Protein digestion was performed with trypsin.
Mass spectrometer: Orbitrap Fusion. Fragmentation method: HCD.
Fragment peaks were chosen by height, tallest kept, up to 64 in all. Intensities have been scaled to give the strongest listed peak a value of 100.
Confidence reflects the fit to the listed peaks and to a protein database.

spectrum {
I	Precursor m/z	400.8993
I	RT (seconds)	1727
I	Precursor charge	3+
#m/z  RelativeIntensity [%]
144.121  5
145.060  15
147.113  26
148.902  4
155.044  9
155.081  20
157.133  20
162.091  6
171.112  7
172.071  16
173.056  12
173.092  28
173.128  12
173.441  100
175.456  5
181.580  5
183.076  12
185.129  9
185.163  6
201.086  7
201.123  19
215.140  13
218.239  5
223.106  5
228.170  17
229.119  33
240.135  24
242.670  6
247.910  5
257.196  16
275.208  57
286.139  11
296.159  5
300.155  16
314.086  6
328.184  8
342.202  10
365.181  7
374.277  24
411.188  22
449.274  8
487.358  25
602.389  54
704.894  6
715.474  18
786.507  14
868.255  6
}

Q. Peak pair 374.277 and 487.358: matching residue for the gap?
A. For a gap of 113.081, the match is leucine or isoleucine (L/I), with residue mass 113.084.

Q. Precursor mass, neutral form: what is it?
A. Mass (neutral) 1199.676 Da, computed as (m/z − 1.00728) × 3.

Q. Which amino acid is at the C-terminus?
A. It is lysine (K).

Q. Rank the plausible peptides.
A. DGIEALDLVKK (very strong)

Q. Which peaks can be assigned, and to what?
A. 147.113 -> y1 +K, 275.208 -> y2 +K, 374.277 -> y3 +V, 487.358 -> y4 +L, 602.389 -> y5 +D, 715.474 -> y6 +L, 786.507 -> y7 +A, 173.056 -> b2 +DG, 286.139 -> b3 +I, 257.196 -> y2-H2O, 449.274 -> y8-H2O(2+), 155.044 -> b2-H2O, 145.060 -> a2, 300.155 -> internal-GIE, 328.184 -> internal-DLV, 342.202 -> internal-LDL

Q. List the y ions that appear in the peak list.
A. y1, y2, y3, y4, y5, y6 and y7.